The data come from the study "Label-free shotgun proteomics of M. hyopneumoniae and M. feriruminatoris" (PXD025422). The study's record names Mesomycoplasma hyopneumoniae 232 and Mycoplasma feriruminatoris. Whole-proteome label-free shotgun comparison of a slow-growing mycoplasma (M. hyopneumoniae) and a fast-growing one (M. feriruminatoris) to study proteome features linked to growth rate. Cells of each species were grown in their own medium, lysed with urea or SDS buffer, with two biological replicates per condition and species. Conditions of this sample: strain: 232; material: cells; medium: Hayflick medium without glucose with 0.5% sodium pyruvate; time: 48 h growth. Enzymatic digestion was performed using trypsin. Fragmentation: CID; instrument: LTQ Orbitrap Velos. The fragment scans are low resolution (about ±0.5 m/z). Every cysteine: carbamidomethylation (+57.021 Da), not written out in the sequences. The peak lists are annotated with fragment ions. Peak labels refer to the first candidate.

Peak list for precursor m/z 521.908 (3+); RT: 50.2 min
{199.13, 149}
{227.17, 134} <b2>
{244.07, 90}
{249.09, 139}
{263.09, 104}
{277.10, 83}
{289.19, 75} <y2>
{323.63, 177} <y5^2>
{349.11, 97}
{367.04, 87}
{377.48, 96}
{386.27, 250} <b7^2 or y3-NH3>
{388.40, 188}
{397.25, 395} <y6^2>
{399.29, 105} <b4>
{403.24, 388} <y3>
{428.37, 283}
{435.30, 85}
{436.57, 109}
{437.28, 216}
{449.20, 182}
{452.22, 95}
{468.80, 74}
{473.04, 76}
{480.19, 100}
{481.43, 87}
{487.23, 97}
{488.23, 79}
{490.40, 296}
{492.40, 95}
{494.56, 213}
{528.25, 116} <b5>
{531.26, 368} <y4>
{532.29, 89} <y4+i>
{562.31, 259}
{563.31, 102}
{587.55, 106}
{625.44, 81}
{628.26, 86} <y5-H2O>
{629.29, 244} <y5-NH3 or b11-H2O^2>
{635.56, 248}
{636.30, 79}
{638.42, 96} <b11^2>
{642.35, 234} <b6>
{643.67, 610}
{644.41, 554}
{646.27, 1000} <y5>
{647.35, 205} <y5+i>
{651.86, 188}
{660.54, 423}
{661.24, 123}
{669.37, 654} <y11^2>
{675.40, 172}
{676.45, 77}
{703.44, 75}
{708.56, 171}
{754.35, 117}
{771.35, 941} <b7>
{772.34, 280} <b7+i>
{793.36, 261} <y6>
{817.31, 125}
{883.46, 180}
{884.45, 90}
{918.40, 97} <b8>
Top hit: IIGDENEFDQNNR
Estimated probability: 99%
Modified residues: none
Theoretical neutral mass: 1562.6961 Da
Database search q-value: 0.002
From protein: Uncharacterized protein (mhp493, Q600G2)
Location: 811-823
Stretches of unproven order: G3-D4, N12-R13